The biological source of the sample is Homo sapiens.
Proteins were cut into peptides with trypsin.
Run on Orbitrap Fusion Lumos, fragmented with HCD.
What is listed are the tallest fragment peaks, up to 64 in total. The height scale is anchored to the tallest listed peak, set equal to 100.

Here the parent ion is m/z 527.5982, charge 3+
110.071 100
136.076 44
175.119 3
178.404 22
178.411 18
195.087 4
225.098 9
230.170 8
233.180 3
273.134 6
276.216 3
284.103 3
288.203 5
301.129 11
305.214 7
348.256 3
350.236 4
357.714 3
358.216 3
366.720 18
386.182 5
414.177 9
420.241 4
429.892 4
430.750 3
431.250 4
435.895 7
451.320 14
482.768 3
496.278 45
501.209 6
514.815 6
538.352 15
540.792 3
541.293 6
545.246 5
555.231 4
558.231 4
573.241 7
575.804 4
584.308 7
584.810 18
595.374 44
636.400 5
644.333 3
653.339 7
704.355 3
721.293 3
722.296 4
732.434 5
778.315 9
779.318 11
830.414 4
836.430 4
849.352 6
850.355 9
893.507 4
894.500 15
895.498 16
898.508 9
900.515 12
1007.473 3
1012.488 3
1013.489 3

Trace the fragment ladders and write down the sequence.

With a charge of 3+, the precursor at m/z 527.5982 amounts to 1579.773 Da as a neutral molecule.

Reading from the C-terminal end, the y series starts at water plus a proton (19.018):
y1 451.320: +432.302 = K(+304.21)
y2 538.352: +87.032 = S
y3 595.374: +57.022 = G
y4 732.434: +137.060 = H
MH+ minus the last y ion: 848.35 = an open gap

b ions, from the N-terminus, starting at a proton (1.007):
b? 414.177: +413.170 = an open gap
b? 501.209: +87.032 = S
b? 558.231: +57.022 = G
b? 721.293: +163.062 = Y
b? 778.315: +57.022 = G
b? 849.352: +71.037 = A

Together the steps give (413.170 Da)SGYGAHGSK[TMTpro], with each open stretch written as its mass.

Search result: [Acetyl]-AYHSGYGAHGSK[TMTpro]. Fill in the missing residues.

413.170 Da is [Acetyl]-AYH, whose residues add up to 413.170.
Calculated mass 1579.770 Da; observed 1579.773 Da.

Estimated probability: 0.99
Identified fragments:
imm H 110.07
imm Y 136.08
internal HG 195.09
internal HS 225.10
internal YH-CO 273.13
internal YH 301.13
tag ion 305.21
y4-H2O^2 357.71
y4^2 366.72
a3 386.18
b3 414.18
y6^2 430.75
y1 451.32
b4 501.21
y2 538.35
y8^2 540.79
b5 558.23
y9^2 584.31
y3 595.37
b6 721.29
y4 732.43
b7 778.32
b8 849.35